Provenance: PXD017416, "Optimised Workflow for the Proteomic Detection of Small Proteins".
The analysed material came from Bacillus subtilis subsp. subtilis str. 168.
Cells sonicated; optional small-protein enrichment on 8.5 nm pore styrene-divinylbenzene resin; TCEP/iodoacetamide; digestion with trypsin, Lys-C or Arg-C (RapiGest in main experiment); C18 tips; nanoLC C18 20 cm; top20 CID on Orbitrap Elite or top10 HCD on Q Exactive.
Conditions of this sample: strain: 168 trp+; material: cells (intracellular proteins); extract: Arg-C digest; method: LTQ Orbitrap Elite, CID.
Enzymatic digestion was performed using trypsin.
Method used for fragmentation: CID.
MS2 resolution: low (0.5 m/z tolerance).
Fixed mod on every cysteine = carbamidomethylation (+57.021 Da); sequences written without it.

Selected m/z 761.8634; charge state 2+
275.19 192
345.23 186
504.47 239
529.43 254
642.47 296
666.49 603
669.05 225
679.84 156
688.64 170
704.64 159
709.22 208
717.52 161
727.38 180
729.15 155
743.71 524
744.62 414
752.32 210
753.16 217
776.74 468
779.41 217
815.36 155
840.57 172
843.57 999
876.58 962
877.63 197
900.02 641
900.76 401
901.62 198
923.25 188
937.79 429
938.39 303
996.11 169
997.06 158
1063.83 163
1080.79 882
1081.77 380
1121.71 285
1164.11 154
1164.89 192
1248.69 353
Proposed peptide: TDNADNLIDLYKQ
Assignment confidence: 40%
Next best: nothing close
Observed mass: 1521.712 Da
What each peak is: y5 at 666.49 | b11 at 1248.69 | y9 at 1121.71 | y6 at 779.41 | parent-H2O^2 at 753.16 | y2 at 275.19 | b7-NH3 at 727.38 | b8-NH3 at 840.57